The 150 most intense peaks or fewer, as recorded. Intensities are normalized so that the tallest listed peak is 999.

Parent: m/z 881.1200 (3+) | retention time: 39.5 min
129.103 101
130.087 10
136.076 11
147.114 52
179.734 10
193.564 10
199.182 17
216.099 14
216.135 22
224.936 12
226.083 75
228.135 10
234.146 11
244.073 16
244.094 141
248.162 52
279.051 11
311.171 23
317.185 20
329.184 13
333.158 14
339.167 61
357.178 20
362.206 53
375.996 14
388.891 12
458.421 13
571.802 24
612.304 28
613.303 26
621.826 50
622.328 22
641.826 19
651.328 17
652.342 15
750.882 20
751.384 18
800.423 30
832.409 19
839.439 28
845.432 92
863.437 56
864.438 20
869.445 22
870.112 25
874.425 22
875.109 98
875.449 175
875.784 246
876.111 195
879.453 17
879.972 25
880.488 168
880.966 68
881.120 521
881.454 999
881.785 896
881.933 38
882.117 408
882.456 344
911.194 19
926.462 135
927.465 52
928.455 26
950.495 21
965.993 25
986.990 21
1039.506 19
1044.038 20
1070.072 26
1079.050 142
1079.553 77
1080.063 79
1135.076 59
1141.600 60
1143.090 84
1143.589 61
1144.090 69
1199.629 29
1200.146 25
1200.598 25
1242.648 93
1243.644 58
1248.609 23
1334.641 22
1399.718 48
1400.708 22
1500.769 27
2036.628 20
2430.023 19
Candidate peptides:
#1 ENLQALERMNTVTSKSNLSYNTK [0.99]
Calculated monoisotopic mass: 2640.3177 Da
Bond coverage: 12 of 22
Protein match: V-type proton ATPase subunit C 2 (ATP6V1C2, Q8NEY4)
Measured neutral mass: 2640.338 Da
Ions assigned:
147.114: y1
248.162: y2
362.206: y3
612.304: y5
839.439: y7
926.462: y8
1141.600: y10
1242.648: y11
621.826: y11++
986.990: y17++
1079.050: y19++
1143.090: y20++
1199.629: y21++
244.094: b2
357.178: b3
1399.718: b12
1500.769: b13
750.882: b13++
129.103: y1-H2O
130.087: y1-NH3
1070.072: y19-H2O++
226.083: b2-H2O
339.167: b3-H2O
652.342: b6-NH3
641.826: b11-H2O++
216.099: a2
329.184: a3
875.109: precursor-H2O+++
875.449: precursor-NH3+++
881.120: precursor+++
216.135: internal SK
228.135: internal NL
317.185: internal TSK
136.076: Imm-Y
622.328: y11++ isotope
751.384: b13++ isotope
875.784: precursor-NH3+++ isotope
876.111: precursor-NH3+++ 2nd isotope
881.454: precursor+++ isotope
881.785: precursor+++ 2nd isotope
882.117: precursor+++ 3rd isotope
927.465: y8 isotope
1079.553: y19++ isotope
1080.063: y19++ 2nd isotope
1143.589: y20++ isotope
1144.090: y20++ 2nd isotope
1243.644: y11 isotope

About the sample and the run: The sample comes from Homo sapiens. Peptides were produced with trypsin as the protease. Acquired with HCD fragmentation.